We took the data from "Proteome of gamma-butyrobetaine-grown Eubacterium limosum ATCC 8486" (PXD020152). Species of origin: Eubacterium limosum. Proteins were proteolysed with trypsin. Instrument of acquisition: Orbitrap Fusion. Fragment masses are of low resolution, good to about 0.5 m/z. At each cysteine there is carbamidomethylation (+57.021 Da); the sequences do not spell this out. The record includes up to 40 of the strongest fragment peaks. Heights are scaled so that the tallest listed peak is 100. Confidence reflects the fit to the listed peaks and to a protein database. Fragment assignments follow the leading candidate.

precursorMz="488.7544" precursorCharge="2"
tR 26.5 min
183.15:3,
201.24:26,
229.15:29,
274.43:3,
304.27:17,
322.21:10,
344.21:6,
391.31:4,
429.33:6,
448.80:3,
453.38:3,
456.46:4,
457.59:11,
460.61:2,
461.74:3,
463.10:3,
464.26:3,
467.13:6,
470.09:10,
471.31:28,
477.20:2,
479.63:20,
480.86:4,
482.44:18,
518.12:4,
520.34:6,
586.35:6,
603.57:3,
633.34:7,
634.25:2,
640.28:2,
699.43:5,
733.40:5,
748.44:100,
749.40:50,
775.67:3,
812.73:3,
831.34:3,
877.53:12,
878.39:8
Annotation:
391.31 → y3+
520.34 → y4+
633.34 → y5+
748.44 → y6+
877.53 → y7+
229.15 → b2+
344.21 → b3+
586.35 → b5+
699.43 → b6+
201.24 → a2+
429.33 → a4+
479.63 → parent-H2O++
634.25 → y5+ 13C
749.40 → y6+ 13C
878.39 → y7+ 13C
Top hit: VEDIELMK
Confidence: 0.99
PTMs: none | Chemical formula: C42H73N9O15S | Theoretical neutral mass: 975.4947 Da | Mass error: -0.4 ppm | Matched intensity: 65% | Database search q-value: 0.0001 | Species: Eubacterium limosum | Measured neutral mass: 975.494 Da | Residues the ladder does not order: M7-K8